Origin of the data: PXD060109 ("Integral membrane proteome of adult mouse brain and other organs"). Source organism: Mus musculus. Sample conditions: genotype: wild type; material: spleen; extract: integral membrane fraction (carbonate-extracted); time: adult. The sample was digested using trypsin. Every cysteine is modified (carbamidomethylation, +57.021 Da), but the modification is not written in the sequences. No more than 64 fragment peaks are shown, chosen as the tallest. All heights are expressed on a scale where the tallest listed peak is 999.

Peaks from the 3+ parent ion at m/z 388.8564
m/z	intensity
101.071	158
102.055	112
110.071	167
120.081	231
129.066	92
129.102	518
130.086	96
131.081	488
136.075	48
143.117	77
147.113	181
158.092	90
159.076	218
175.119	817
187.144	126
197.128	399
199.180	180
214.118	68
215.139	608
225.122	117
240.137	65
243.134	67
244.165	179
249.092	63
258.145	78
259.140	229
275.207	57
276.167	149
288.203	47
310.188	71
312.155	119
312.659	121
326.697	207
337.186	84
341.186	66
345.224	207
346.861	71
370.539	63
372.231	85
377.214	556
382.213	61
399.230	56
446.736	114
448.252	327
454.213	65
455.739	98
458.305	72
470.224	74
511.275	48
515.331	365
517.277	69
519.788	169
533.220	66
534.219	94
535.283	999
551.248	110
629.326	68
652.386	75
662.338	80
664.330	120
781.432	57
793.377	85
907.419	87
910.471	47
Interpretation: SAVNMEEEKK (90%)
PTMs: none; Chemical formula: C47H81N13O19S; Calculated mass: 1163.5492 Da; Bond coverage: 6 of 9; Species: Mus musculus; Precursor neutral mass: 1163.547 Da; Order taken from the database: S1-A2
Assignments: 102.055 imm. E | 129.102 y1-H2O | 130.086 y1-NH3 | 131.081 a2 | 147.113 y1 | 159.076 b2 | 240.137 b3-H2O | 258.145 b3 | 275.207 y2 | 454.213 y7++ | 662.338 y5 | 793.377 y6 | 907.419 y7
Looks chimeric with: GAKEEHGGLIR (3+, m/z 389.55): 129.066 b2 | 175.119 y1 | 288.203 y2 | 458.305 y4 | 515.331 y5 | 652.386 y6 | 781.432 y7 | 910.471 y8